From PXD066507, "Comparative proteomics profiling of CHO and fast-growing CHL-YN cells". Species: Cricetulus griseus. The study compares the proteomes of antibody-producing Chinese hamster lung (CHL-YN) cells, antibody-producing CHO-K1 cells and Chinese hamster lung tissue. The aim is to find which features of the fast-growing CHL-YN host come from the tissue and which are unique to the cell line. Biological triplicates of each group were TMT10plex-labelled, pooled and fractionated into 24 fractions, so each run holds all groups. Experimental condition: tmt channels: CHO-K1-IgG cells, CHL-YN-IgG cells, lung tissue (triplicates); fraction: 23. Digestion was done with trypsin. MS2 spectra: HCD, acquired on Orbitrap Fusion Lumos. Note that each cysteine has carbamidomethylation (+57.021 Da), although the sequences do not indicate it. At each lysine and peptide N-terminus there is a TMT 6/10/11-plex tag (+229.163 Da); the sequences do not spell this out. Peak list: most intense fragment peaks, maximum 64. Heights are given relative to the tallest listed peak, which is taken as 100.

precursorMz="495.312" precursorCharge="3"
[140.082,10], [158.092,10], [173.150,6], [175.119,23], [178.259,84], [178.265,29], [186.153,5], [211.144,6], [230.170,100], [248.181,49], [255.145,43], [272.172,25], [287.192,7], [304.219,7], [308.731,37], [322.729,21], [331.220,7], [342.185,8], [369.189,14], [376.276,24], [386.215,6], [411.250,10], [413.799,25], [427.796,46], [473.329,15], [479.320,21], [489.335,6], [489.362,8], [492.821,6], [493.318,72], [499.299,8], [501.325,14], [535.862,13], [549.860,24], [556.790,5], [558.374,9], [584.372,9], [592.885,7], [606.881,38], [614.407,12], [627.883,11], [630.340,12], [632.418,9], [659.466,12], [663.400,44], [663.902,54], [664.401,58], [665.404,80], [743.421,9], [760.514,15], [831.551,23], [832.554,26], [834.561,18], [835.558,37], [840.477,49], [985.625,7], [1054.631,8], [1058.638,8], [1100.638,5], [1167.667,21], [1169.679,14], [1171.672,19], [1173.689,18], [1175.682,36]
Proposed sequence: GKPLMLNPR (confident, 99%)
Modified residues: only the fixed ones
Share of listed intensity explained: 36%
Cleavages seen: 8 of 8
Source protein: Malic enzyme (Me2, A0A9J7FCB0)
Residues the ladder does not order: none
Peak identities:
158.09 → y1-NH3
175.12 → y1
230.17 → cleaved tag
255.15 → y2-NH3
272.17 → y2
287.19 → b1
322.73 → b2^2
342.19 → PLM internal
369.19 → y3-NH3
386.22 → y3
427.80 → b4^2
493.32 → b5^2
499.30 → y4
549.86 → b6^2
606.88 → b7^2
630.34 → y5
743.42 → y6
840.48 → y7
985.63 → b5